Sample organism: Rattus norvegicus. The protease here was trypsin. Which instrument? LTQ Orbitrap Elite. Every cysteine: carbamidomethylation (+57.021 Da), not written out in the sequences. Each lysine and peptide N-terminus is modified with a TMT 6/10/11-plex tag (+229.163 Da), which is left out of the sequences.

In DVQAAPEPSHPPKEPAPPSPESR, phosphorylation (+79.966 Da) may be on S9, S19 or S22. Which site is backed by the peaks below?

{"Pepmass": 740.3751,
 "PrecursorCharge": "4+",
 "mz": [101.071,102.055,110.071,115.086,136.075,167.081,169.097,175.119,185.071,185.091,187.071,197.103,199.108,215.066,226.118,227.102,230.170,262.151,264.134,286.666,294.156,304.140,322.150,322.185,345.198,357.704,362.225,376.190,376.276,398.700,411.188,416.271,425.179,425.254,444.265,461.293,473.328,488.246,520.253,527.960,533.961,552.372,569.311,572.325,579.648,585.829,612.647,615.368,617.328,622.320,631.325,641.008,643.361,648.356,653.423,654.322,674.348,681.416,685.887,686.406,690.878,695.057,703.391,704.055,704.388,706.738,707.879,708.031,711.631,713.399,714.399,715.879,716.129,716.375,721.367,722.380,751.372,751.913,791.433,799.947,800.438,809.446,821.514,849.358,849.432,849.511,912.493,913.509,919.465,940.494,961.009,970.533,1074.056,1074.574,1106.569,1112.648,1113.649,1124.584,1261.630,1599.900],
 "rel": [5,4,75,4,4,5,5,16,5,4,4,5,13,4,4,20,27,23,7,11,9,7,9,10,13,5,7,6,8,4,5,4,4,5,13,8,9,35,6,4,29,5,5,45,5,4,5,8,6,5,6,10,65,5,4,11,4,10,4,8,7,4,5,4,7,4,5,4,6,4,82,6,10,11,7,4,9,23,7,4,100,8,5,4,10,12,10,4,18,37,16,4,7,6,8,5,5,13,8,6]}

The location is S19: DVQAAPEPSHPPKEPAPPS[Phospho]PESR. For y_2 at 262.151 and y_4 at 488.246, S19 gives a match and placement on S22 gives none. y_13 2+ at 849.432, b_9 at 1124.584 and b_10 at 1261.630 can be matched with the modification on S19, but not with it on S9.

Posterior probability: 99%
Matched peaks: 101.071: imm. Q; 102.055: imm. E; 110.071: imm. H; 167.081: internal PS-H2O; 169.097: internal AP; 175.119: y_1; 185.091: internal PS; 199.108: internal PE-CO; 227.102: internal PE; 230.170: whole tag; 262.151: y_2; 304.140: internal PSH-H2O; 322.150: internal PSH; 345.198: b_1; 376.190: y_7-H3PO4 2+; 411.188: internal PEPS; 416.271: a_2; 425.179: y_7 2+; 444.265: b_2; 488.246: y_4; 552.372: internal PPK; 572.325: b_3; 615.368: a_4; 622.320: b_10-H2O 2+; 631.325: b_10 2+; 643.361: b_4; 654.322: y_6-H3PO4; 681.416: internal PPKE; 686.406: a_5; 703.391: y_11-H3PO4 2+; 704.055: b_16 3+; 704.388: b_16 3+ isotope; 714.399: b_5; 715.879: parent-H3PO4 4+; 716.129: parent-H3PO4 4+ isotope; 716.375: parent-H3PO4 4+ 2nd isotope; 751.372: y_7-H3PO4; 751.913: y_12-H3PO4 2+; 800.438: y_13-H3PO4 2+; 849.358: y_7; 849.432: y_13 2+; 912.493: y_15-H3PO4 2+; 919.465: y_9-H3PO4; 940.494: b_7; 961.009: y_16-H3PO4 2+; 1074.056: y_18-H3PO4 2+; 1106.569: b_9-H2O; 1124.584: b_9; 1261.630: b_10